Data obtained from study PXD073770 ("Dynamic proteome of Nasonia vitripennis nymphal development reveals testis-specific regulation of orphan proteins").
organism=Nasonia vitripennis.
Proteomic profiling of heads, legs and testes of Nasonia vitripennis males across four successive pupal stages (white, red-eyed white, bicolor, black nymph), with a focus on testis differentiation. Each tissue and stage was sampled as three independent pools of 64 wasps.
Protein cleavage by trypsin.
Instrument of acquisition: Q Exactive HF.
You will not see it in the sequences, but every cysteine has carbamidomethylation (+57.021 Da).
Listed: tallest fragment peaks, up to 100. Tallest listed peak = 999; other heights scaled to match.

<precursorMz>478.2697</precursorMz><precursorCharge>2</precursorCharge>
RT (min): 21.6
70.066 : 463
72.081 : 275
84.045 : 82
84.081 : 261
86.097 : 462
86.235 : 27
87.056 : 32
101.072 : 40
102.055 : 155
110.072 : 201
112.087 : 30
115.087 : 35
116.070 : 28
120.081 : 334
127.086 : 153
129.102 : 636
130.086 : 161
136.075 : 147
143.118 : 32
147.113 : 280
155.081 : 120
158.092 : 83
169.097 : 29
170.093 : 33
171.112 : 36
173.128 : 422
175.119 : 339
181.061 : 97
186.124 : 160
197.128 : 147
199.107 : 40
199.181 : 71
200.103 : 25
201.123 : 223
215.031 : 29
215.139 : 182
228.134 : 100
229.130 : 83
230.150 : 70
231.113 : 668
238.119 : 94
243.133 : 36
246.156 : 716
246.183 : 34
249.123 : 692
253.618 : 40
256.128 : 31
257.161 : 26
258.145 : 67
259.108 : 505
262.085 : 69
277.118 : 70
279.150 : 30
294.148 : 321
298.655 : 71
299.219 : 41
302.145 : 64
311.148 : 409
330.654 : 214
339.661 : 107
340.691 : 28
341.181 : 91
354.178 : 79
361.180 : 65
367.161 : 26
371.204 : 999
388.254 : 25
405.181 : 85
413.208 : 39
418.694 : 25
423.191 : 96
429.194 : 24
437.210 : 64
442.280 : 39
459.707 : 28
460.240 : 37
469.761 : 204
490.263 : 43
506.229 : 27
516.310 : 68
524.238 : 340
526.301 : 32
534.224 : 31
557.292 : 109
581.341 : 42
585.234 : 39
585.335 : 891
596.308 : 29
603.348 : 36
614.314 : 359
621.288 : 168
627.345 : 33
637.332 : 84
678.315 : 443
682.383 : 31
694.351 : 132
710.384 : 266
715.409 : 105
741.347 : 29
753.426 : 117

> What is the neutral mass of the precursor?
Result 954.525 Da; calc: (m/z − 1.00728) × 2.

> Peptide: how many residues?
Length: 8 residues.

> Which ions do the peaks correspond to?
ion	m/z
immonium P	70.066
immonium V	72.081
immonium E-H2O	84.045
immonium L/I	86.097
immonium E	102.055
immonium R-NH3	112.087
y1-NH3	158.092
y1	175.119
y2-NH3	229.130
y2	246.156
b3-NH3	354.178
b3	371.204
precursor-NH3^2+	469.761
b5	581.341
y5	585.335
b6	710.384

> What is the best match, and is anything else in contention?
RVDPLEAR
Conf.: probable
Likely interfering peptide: EFGPTEM(+15.99)K (2+), giving y1 147.113, b2 277.118, y2 294.148, y3 423.191, y4 524.238, y5 621.288, y6 678.315